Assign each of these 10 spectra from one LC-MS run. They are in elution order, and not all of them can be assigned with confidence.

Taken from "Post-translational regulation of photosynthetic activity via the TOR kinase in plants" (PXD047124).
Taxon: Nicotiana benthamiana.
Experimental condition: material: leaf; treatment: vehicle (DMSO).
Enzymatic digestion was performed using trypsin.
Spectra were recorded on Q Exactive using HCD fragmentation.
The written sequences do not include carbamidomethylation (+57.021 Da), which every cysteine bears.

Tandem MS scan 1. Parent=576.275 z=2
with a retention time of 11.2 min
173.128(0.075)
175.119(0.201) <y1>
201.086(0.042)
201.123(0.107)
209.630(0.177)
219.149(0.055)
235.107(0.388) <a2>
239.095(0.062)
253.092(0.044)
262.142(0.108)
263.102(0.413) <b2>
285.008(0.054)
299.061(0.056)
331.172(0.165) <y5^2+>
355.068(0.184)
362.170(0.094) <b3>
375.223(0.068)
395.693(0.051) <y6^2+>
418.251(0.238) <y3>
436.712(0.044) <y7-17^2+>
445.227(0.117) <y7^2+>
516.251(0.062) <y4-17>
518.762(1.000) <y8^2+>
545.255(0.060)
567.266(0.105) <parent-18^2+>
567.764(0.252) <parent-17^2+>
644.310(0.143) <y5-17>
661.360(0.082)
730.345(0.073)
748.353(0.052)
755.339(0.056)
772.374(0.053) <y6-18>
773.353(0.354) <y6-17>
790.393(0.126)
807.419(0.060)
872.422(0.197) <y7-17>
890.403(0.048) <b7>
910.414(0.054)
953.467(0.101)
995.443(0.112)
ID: DFVEQDRSR
Confidence: confident
Molecular formula: C47H74N16O18; Intensity explained: 68%; Termini: one end was not made by the enzyme

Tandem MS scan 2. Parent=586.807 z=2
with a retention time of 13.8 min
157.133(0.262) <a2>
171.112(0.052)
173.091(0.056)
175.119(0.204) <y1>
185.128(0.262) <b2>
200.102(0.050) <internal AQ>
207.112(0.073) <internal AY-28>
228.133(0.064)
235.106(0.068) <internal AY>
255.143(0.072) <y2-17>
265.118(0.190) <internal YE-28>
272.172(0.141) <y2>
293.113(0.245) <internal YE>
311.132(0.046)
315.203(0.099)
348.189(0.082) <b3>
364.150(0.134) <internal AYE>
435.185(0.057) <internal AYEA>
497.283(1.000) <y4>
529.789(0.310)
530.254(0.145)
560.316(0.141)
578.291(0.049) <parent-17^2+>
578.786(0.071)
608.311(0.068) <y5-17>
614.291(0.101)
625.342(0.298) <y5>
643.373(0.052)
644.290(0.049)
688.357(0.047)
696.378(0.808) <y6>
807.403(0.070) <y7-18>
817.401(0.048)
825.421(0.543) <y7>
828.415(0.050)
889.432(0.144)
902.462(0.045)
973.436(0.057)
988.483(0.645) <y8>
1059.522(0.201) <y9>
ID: LAYEAQPQPR
Confidence: likely

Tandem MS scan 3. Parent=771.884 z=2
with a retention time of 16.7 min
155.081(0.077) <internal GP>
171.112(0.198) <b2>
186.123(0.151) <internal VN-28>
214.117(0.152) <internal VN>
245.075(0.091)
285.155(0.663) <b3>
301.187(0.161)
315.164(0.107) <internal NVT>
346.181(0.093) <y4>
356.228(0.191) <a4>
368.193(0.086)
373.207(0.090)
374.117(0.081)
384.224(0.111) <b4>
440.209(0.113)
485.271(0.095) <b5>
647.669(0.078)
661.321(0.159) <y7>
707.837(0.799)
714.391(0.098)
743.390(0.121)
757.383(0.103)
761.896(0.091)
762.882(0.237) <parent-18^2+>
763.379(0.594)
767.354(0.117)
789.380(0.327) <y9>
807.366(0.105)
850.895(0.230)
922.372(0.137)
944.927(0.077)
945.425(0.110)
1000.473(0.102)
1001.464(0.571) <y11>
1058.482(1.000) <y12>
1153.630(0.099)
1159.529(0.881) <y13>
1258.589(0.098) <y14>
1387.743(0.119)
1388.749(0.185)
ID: AVNVTGPDGASVQ[+0.9840]GGGR
Confidence: probable
Molecular formula: C62H103N21O25; Intensity explained: 57%

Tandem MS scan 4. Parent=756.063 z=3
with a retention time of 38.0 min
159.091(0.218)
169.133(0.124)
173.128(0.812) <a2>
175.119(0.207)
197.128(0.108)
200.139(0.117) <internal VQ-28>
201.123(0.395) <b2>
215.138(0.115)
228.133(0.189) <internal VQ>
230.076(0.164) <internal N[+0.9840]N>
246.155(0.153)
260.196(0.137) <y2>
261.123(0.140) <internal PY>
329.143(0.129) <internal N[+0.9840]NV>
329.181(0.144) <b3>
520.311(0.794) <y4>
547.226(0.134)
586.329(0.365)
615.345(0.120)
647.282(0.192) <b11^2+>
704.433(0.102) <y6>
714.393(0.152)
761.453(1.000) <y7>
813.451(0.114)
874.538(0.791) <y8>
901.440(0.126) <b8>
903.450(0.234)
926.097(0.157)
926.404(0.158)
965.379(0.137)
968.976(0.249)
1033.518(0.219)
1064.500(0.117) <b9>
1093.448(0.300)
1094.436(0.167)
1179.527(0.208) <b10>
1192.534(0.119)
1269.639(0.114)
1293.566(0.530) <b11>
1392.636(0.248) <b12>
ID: TVQVDRSDYN[+0.9840]NVIGALPYLK
Confidence: probable
Alternative assignments: TVQVDRSDYNN[+0.9840]VIGALPYLK (unlikely)
Positional isomers that this scan does not fully resolve.
Molecular formula: C101H160N26O33; Intensity explained: 63%

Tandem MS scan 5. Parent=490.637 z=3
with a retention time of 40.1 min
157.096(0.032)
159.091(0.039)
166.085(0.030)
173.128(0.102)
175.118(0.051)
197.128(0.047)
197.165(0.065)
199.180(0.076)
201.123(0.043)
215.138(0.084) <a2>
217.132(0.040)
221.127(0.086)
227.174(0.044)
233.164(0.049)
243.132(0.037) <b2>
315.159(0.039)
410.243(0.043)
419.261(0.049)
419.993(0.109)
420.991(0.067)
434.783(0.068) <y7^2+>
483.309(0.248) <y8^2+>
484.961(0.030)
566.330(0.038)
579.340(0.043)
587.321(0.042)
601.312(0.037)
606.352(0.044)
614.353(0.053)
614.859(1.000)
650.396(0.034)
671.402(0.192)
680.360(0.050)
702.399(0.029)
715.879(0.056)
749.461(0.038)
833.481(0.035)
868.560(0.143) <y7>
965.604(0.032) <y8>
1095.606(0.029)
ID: ELIFPPELLLRK isolated at M+2
Confidence: possible

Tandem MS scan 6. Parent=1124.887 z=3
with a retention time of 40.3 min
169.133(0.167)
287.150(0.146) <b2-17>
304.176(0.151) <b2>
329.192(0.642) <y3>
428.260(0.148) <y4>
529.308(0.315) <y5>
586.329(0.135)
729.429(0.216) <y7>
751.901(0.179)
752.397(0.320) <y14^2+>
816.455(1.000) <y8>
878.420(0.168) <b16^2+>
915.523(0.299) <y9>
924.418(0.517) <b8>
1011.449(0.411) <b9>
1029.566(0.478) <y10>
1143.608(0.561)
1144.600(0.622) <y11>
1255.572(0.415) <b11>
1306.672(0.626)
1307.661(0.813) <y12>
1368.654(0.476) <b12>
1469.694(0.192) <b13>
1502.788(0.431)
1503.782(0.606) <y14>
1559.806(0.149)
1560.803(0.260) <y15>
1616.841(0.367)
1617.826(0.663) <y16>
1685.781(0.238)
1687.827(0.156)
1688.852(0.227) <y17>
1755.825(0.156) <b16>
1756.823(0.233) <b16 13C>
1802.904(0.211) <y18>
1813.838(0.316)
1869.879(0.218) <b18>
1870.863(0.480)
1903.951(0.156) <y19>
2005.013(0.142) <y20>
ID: FRPSSAYDSPFLTTNAGGPVYN[+0.9840]NVSSLTVGPR
Confidence: possible
Alternative assignments: FRPSSAYDSPFLTTN[+0.9840]AGGPVYNNVSSLTVGPR (unlikely)
Positional isomers that this scan does not fully resolve.

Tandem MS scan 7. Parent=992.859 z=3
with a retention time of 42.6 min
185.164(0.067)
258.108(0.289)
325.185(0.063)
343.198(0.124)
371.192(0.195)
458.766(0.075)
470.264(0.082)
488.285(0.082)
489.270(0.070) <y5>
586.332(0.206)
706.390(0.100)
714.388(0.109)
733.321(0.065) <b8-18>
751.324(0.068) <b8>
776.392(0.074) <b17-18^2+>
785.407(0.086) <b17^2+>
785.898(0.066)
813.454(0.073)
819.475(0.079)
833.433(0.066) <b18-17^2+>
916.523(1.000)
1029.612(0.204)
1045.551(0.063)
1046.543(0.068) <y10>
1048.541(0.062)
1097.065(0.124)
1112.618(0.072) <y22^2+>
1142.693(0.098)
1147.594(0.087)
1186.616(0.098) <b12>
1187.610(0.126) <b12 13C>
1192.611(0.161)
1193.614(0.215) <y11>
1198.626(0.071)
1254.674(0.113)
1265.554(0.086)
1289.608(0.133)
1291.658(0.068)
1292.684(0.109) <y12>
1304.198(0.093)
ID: LGYGESGSPPKIPGGATLVFDTELVAVN[+0.9840]GK isolated at M+2
Confidence: possible
Alternative assignments: LGYGESGSPPKIPGGATLVFDTELVAVNGK isolated at M+3 (unlikely)
Deamidation and a 13C precursor both add about 1 Da.

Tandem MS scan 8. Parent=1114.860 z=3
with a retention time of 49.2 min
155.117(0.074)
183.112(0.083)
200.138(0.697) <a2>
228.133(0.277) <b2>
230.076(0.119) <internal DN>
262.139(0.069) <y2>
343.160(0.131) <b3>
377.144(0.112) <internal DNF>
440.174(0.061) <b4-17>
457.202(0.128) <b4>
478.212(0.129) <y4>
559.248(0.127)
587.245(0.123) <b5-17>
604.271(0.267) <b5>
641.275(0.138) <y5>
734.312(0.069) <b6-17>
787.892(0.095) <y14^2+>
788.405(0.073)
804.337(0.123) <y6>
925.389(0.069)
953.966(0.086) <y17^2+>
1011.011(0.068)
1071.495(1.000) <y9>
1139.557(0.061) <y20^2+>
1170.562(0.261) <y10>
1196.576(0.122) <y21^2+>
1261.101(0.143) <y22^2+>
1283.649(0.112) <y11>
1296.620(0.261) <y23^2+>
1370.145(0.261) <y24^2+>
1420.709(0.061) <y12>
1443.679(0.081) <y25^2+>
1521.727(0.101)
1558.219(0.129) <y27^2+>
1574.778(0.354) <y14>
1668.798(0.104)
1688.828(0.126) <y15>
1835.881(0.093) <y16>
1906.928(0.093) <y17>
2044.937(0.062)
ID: NIDNFFAENEQ[+0.9840]LAFNPGHIVPGLYYSEDK
Confidence: likely
Alternative assignments: NIDNFFAEN[+0.9840]EQLAFNPGHIVPGLYYSEDK (unlikely)
Positional isomers that this scan does not fully resolve.

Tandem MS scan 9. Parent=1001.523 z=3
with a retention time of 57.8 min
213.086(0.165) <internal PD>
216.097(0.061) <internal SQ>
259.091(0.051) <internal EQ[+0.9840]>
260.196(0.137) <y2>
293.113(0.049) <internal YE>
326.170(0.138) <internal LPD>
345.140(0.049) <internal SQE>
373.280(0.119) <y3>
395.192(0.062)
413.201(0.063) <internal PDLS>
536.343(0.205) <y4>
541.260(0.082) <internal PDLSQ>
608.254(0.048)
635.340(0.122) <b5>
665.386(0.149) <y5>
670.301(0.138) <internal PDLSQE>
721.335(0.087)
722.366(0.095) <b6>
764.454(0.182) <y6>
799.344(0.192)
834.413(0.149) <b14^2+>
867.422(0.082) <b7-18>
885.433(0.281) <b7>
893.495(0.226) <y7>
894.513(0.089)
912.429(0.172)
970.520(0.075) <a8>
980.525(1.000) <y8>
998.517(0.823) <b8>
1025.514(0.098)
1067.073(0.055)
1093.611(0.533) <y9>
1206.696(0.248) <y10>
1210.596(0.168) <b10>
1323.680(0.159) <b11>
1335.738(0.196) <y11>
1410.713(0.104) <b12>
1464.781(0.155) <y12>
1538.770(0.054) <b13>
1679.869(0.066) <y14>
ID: KYETLSYLPDLSQEQ[+0.9840]LLSEVEYLLK
Confidence: confident
Molecular formula: C138H216N28O46; Intensity explained: 88%

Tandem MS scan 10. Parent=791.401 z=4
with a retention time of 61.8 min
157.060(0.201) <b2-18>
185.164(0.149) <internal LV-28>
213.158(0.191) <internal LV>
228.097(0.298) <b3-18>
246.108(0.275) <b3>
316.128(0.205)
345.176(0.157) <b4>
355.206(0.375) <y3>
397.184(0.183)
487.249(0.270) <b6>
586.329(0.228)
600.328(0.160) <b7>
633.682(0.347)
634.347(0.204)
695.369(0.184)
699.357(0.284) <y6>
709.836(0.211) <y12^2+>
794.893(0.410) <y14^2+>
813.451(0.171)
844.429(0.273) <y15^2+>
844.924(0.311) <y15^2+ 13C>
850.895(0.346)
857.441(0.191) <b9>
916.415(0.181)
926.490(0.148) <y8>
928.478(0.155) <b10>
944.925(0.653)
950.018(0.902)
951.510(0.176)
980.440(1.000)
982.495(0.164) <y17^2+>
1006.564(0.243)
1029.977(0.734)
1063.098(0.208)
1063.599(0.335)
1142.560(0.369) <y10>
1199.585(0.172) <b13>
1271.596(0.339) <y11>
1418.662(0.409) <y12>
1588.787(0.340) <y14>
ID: SSAVAALQEAAEAYLVGLFEDTNLCAIHAK
Confidence: confident
Molecular formula: C139H220N36O46S; Intensity explained: 48%; Termini: one end was not made by the enzyme